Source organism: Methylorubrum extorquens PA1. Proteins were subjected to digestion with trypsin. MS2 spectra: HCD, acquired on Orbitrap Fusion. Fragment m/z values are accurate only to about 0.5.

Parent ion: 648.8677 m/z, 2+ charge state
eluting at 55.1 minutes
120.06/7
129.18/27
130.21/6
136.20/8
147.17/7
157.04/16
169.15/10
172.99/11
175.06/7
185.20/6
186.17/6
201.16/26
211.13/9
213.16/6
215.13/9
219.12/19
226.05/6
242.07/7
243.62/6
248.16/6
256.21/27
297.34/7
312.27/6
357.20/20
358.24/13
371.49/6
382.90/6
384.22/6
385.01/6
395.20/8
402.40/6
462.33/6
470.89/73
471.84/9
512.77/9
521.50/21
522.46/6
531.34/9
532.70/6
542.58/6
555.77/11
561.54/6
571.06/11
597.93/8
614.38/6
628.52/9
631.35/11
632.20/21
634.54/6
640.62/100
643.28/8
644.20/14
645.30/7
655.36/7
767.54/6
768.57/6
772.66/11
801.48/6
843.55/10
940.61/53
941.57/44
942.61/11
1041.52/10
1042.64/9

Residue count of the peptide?
12 amino acid residues.

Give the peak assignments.
175.06 is y1 +R | 402.40 is y3 +NI | 531.34 is y4 +E | 644.20 is y5 +L | 772.66 is y6 +Q | 843.55 is y7 +A | 940.61 is y8 +P | 470.89 is y8²⁺ | 1041.52 is y9 +T | 521.50 is y9²⁺ | 571.06 is y10²⁺ +V | 157.04 is b2 +GV | 256.21 is b3 +V | 357.20 is b4 +T | 384.22 is y3-H2O | 129.18 is a2 | 645.30 is y5 13C | 1042.64 is y9 13C

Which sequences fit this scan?
GVVTPAQLENIR [confident, 99%]

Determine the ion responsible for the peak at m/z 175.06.
The peak at m/z 175.06 is the ion y1, which here means the last residue (R), charge 1+.

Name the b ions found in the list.
b2, b3 and b4.

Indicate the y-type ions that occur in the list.
y1, y3, y4, y5, y6, y7, y8, y9 and y10.